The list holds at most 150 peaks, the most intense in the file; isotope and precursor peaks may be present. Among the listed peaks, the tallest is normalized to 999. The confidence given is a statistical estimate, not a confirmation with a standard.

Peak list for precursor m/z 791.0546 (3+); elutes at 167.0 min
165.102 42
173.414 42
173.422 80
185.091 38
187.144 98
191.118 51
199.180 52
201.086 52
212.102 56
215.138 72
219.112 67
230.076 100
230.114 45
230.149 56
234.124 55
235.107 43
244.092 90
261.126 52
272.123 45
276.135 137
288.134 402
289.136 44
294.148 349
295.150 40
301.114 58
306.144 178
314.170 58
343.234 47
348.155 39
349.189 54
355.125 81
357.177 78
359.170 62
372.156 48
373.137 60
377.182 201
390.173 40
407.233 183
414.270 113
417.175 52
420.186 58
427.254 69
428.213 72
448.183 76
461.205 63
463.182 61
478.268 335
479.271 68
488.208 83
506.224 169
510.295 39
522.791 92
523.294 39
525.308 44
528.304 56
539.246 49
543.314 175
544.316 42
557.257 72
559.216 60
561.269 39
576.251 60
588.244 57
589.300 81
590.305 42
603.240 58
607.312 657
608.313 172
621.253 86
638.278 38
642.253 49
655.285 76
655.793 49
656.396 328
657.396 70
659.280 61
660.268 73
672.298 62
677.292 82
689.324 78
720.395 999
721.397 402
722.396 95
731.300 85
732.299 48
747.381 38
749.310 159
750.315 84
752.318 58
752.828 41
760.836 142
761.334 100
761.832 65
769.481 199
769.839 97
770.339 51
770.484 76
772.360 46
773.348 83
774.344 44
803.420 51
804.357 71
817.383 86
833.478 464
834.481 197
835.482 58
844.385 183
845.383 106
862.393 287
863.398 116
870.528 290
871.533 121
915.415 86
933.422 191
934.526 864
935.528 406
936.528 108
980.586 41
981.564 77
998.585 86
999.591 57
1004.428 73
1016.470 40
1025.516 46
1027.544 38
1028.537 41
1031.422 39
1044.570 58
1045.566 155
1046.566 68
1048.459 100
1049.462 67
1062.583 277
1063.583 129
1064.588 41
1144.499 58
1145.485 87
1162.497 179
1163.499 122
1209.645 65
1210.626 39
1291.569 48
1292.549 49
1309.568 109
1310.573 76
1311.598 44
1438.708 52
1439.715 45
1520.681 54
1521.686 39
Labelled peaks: [(187.144, "int. TL-CO"), (191.118, "int. FA-CO"), (201.086, "int. AE"), (212.102, "int. QT-H2O"), (215.138, "int. TL"), (219.112, "int. FA"), (230.076, "int. DN"), (230.114, "int. QT"), (230.149, "y_2-CH4SO"), (235.107, "int. SF"), (244.092, "int. DQ"), (261.126, "int. IM(+15.99)"), (276.135, "y_2-H2O"), (288.134, "b_3-H2O"), (289.136, "b_3-H2O M+1"), (294.148, "y_2"), (295.150, "y_2 M+1"), (301.114, "int. ADN"), (306.144, "b_3"), (314.170, "int. IEA"), (343.234, "y_3-CH4SO"), (348.155, "int. FAE"), (349.189, "a_4"), (355.125, "int. EDQ-H2O"), (357.177, "int. DQL"), (359.170, "b_4-H2O"), (373.137, "int. EDQ"), (377.182, "b_4"), (407.233, "y_3"), (414.270, "y_4-CH4SO"), (427.254, "int. LIEA"), (428.213, "int. DQLA"), (448.183, "int. ADNF"), (461.205, "int. EAIM(+15.99)"), (463.182, "int. FAED"), (478.268, "y_4"), (479.271, "y_4 M+1"), (488.208, "b_5-H2O"), (506.224, "b_5"), (522.791, "y_9-H2O²⁺"), (523.294, "y_9-H2O²⁺ M+1"), (543.314, "y_5-CH4SO"), (544.316, "y_5-CH4SO M+1"), (589.300, "y_5-H2O"), (590.305, "y_5-H2O M+1"), (603.240, "b_6-H2O"), (607.312, "y_5"), (608.313, "y_5 M+1"), (621.253, "b_6"), (656.396, "y_6-CH4SO"), (657.396, "y_6-CH4SO M+1"), (720.395, "y_6"), (721.397, "y_6 M+1"), (722.396, "y_6 M+2"), (731.300, "b_7-H2O"), (732.299, "b_7-H2O M+1"), (749.310, "b_7"), (750.315, "b_7 M+1"), (769.481, "y_7-CH4SO"), (770.484, "y_7-CH4SO M+1"), (833.478, "y_7"), (834.481, "y_7 M+1"), (835.482, "y_7 M+2"), (844.385, "b_8-H2O"), (845.383, "b_8-H2O M+1"), (862.393, "b_8"), (863.398, "b_8 M+1"), (870.528, "y_8-CH4SO"), (871.533, "y_8-CH4SO M+1"), (915.415, "b_9-H2O"), (933.422, "b_9"), (934.526, "y_8"), (935.528, "y_8 M+1"), (936.528, "y_8 M+2"), (998.585, "y_9-CH4SO"), (999.591, "y_9-CH4SO M+1"), (1031.422, "b_10-NH3"), (1044.570, "y_9-H2O"), (1045.566, "y_9-NH3"), (1046.566, "y_9-NH3 M+1"), (1048.459, "b_10"), (1049.462, "b_10 M+1"), (1062.583, "y_9"), (1063.583, "y_9 M+1"), (1064.588, "y_9 M+2"), (1144.499, "b_11-H2O"), (1162.497, "b_11"), (1163.499, "b_11 M+1"), (1209.645, "y_10"), (1292.549, "b_12-NH3"), (1309.568, "b_12"), (1310.573, "b_12 M+1")]
Proposed sequence: ASFAEDQLADNFQTLIEAIM(+15.99)K [confident, 99%]
Elemental formula: C104H163N25O36S
Theoretical neutral mass: 2370.1413 Da
Explained intensity: 80%
Cleavages seen: 17 of 20
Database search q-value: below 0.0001
Observed mass: 2370.142 Da
Residues whose order the peaks leave open: A1-F3, M20-K21

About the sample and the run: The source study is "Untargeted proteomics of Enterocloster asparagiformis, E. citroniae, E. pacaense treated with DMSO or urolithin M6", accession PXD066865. Sample conditions: material: cell lysate; treatment: vehicle (DMSO); time: 4 h. The protein sample was treated with trypsin for digestion. Tandem mass spectra were obtained on Orbitrap Fusion.